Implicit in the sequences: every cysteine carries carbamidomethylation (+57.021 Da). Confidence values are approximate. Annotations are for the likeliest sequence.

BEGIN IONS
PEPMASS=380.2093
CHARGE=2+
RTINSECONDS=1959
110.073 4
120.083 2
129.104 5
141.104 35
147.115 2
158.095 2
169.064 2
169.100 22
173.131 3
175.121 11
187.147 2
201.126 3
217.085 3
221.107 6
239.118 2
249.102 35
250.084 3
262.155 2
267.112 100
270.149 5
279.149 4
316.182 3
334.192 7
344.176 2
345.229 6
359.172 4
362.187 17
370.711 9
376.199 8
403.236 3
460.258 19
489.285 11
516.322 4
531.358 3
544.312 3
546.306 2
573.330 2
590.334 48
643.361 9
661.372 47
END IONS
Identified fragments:
y1: 175.121
y3: 345.229
y4: 460.258
y5: 573.330
y1-NH3: 158.095
Sequence: EGLN[Deamidated]GIR
Estimated probability: 70%

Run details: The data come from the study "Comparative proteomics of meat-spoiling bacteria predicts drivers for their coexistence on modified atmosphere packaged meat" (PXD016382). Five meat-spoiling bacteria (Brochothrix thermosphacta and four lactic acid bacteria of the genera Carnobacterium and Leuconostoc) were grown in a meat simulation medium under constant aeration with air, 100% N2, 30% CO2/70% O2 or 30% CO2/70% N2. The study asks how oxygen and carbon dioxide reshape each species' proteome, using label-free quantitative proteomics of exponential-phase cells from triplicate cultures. Experimental condition: material: bacterial cells; medium: meat simulation medium; time: exponential growth phase. Digestion: trypsin. How were the spectra acquired? On Q Exactive HF-X, using HCD.